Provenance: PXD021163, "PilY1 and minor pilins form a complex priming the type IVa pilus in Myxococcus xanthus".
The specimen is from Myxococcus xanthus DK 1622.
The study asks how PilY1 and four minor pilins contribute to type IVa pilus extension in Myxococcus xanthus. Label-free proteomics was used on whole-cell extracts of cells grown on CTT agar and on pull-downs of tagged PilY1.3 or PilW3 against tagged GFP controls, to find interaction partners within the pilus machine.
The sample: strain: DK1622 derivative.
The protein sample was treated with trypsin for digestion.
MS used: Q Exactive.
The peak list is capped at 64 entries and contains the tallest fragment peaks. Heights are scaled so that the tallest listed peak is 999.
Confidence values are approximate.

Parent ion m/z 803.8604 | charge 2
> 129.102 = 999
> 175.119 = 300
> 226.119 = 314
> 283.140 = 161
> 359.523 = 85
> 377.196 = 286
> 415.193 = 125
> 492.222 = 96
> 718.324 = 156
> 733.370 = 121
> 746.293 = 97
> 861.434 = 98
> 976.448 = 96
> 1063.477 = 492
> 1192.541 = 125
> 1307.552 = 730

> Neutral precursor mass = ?
That works out to 1605.706 Da: (m/z − 1.00728) × 2.

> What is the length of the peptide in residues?
15 residues in total.

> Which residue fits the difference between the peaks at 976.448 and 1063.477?
The difference is 87.029, which corresponds to serine (S), residue mass 87.032.

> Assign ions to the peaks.
* 175.119 = y1
* 377.196 = y3
* 492.222 = y4
* 733.370 = y7
* 861.434 = y8
* 976.448 = y9
* 1063.477 = y10
* 1192.541 = y11
* 1307.552 = y12
* 718.324 = y13++
* 415.193 = b4
* 746.293 = b7
* 283.140 = b3-NH3

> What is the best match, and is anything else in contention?
1. GNKDESDQAAVDAMR [99%]

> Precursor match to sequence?
Taking 803.8599 as the calculated m/z, the error equals +0.6 ppm.

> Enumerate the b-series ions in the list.
b4 and b7.

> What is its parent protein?
Fructose-1,6-bisphosphatase (glpX, Q1D3Z7), residues 27 to 41.